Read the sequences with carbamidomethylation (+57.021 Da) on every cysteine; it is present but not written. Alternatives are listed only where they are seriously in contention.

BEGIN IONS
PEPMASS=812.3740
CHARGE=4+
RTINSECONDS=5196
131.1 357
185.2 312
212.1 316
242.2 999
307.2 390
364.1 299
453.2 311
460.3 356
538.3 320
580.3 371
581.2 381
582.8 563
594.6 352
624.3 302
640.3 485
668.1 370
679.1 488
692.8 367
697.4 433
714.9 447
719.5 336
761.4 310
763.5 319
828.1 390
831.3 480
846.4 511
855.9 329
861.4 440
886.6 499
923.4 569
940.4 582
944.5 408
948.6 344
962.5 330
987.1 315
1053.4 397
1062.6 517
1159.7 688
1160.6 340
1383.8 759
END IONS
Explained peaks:
460.3 y4
861.4 y8
948.6 y9 +S
1062.6 y10 +N
1159.7 y11 +P
453.2 b4
944.5 b17(2+)
962.5 b9-H3PO4
594.6 b11-H3PO4(2+)
697.4 b6 or y20(3+)
1160.6 y11 M+1
Plausible peptides:
* EDAHEDPVS(ph)PKAGSEEEISPNSTSNVVVSR (confidence 0.40)
* EDAHEDPVSPKAGS(ph)EEEISPNSTSNVVVSR (confidence 0.30)
* EDAHEDPVSPKAGSEEEIS(ph)PNSTSNVVVSR (confidence 0.20)
Protein match: Autophagy-related protein 19 (ATG19, P35193)

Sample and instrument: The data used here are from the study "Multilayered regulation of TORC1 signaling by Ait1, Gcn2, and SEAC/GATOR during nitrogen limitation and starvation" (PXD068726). Sample species: Saccharomyces cerevisiae. Cleaved with trypsin. Analysis was carried out on Orbitrap Fusion Lumos. Fragment m/z values are accurate only to about 0.5.